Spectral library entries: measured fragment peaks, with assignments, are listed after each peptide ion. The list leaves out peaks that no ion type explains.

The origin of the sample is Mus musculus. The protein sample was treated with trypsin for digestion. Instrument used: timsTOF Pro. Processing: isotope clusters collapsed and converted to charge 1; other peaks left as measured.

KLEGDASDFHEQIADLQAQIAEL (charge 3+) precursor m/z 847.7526
• (243.13,9) "y2-H2O"
• (670.30,6) "b12-H2O^2"
• (735.85,17) "b13^2"
• (816.38,10) "b8"
• (949.45,27) "b17^2"
• (984.97,30) "b18^2"
• (1048.99,41) "b19^2"
• (1205.60,6) "b22^2"
• (1357.61,24) "b12"
• (1541.73,17) "b14"
• (1656.74,100) "b15"
• (1769.83,16) "b16"
• (1897.89,19) "b17"
• (1898.88,27) "b17 iso1"
• (2210.07,40) "b20"
• (2281.11,24) "b21"
Confidence: confident, 99%

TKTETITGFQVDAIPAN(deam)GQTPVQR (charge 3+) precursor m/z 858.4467
• (460.23,4) "b4"
• (469.20,2) "int(PAN(deam)GQ)"
• (499.29,4) "y4"
• (561.30,2) "b5"
• (591.32,2) "y11^2"
• (600.34,3) "y5"
• (696.87,4) "b13^2"
• (728.41,2) "y6"
• (785.42,5) "y7"
• (900.45,9) "y8"
• (971.49,5) "y9"
• (979.51,2) "b9"
• (1050.52,2) "y10-H2O"
• (1051.52,5) "y10-NH3"
• (1068.54,100) "y10"
• (1321.66,13) "b12"
• (1367.70,1) "y13"
• (1374.69,14) "b13-H2O"
• (1392.72,2) "b13"
• (1477.79,7) "a14"
• (1505.79,6) "b14"
Confidence: confident, 99%